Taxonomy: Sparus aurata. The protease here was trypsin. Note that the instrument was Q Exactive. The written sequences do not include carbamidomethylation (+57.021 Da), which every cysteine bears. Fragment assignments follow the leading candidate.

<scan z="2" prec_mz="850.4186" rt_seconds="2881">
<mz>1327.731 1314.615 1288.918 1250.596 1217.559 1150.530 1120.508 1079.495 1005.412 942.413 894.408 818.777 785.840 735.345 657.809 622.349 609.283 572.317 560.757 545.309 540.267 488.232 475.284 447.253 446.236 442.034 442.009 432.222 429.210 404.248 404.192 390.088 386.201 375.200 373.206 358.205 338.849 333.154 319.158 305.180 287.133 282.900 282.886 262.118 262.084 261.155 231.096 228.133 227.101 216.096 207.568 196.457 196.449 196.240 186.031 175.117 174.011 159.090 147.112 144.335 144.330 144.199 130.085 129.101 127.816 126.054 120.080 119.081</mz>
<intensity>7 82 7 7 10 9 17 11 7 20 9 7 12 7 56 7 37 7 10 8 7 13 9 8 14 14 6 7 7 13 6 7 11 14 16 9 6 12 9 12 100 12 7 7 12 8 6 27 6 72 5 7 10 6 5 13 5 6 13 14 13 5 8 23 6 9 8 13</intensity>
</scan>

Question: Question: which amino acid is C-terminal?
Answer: K, lysine.

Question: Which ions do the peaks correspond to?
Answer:
  147.112 y1
  373.206 y3
  894.408 y8
  1120.508 y10
  560.757 y10++
  1217.559 y11
  609.283 y11++
  1314.615 y12
  657.809 y12++
  216.096 b2
  287.133 b3
  386.201 b4
  129.101 y1-H2O
  130.085 y1-NH3
  358.205 a4
  227.101 int PE

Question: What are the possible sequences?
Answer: TNAVPPPESYAAEPEK (90%)

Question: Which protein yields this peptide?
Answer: Chromosome 1 open reading frame 52 (C1orf52, A0A671XWH7), residues 110 to 125.

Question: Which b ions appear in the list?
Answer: b2, b3 and b4.

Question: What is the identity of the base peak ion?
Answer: It is b3 at m/z 287.133: the first 3 residues (TNA), charge 1+.

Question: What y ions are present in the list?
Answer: y1, y3, y8, y10, y11 and y12.